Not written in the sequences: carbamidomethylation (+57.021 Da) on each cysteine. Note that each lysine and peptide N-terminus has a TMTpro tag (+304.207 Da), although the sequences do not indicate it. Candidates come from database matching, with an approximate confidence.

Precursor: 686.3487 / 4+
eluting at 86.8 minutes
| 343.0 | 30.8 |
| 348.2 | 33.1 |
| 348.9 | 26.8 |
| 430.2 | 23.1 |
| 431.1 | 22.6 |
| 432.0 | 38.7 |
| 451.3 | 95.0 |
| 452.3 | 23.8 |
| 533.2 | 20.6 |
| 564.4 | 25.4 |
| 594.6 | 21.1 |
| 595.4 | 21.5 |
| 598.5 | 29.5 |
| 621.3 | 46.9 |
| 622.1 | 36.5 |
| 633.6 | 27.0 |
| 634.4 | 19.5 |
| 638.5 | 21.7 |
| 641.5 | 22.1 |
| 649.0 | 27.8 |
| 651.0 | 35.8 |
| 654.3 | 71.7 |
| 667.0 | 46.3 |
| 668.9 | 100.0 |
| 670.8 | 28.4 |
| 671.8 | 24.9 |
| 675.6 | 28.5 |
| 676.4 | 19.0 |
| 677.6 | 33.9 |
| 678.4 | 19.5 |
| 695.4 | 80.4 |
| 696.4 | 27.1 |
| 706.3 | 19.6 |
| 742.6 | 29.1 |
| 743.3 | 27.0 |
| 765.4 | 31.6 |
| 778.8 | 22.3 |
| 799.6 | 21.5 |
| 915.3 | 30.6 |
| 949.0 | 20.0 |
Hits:
- STAALSGDTASCS[Phospho]PIIMPFK - about even, 50%
- STAALS[Phospho]GDTASCSPIIMPFK - less likely, 15%
- STAALSGDTAS[Phospho]CSPIIMPFK - less likely, 5%
- STAALSGDT[Phospho]ASCSPIIMPFK - less likely, 5%
Neutral mass: 2741.366 Da
Matched peaks, assuming the first: 348.2 is y3(2+); 451.3 is y1; 452.3 is y1 M+1; 564.4 is b3; 598.5 is y2; 677.6 is y3-H2O; 695.4 is y3; 696.4 is y3 M+1

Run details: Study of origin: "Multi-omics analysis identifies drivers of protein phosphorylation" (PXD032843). The sample originates from Mus musculus. The sample: strain: Collaborative Cross strains (mixed in multiplex); material: kidney; treatment: fasted 6 hours; extract: Fe-NTA phosphopeptide enrichment; multiplexed samples: male and female mice of 58 Collaborative Cross strains plus pooled reference. Protease for the digest: Lys-C. The technique used to fragment the peptides was CID. Fragment tolerance: 0.5 m/z.